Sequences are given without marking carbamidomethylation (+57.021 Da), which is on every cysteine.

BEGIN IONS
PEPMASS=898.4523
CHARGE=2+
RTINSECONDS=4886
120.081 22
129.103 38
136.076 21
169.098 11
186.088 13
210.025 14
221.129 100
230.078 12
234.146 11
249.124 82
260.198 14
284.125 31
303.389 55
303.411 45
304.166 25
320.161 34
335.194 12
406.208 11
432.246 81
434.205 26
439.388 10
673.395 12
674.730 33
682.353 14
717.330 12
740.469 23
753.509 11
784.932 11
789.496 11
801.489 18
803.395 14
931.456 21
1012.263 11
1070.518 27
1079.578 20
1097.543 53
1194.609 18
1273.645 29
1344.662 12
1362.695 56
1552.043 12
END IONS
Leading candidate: TFANPADYDKIQPTSK
Conf.: very strong, 99%
Elemental formula: C80H122N20O27 | Precursor mass error: +6.2 ppm | Intensity explained: 58% | Bonds covered: 10 of 15 | Source protein: Aconitate hydratase, mitochondrial (mAcon1, Q9VIE8) | Observed mass: 1794.890 Da | Order not fixed by the main ion series: T1-F2, P5-A6, Y8-D9, I11-Q12, S15-K16
Annotation:
* 120.081 = imm(F)
* 129.103 = y1-H2O
* 136.076 = imm(Y)
* 169.098 = PA internal
* 186.088 = AN internal
* 221.129 = a2
* 234.146 = y2
* 249.124 = b2
* 284.125 = PAD internal
* 320.161 = b3
* 335.194 = y3
* 406.208 = a4
* 432.246 = y4
* 434.205 = b4
* 673.395 = y6
* 717.330 = b7
* 801.489 = y7
* 1079.578 = y9
* 1194.609 = y10
* 1362.695 = y12

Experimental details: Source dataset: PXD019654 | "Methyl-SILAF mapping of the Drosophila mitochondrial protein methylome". This one is from Drosophila melanogaster. Enzymatic digestion was performed using trypsin. Fragmented by HCD.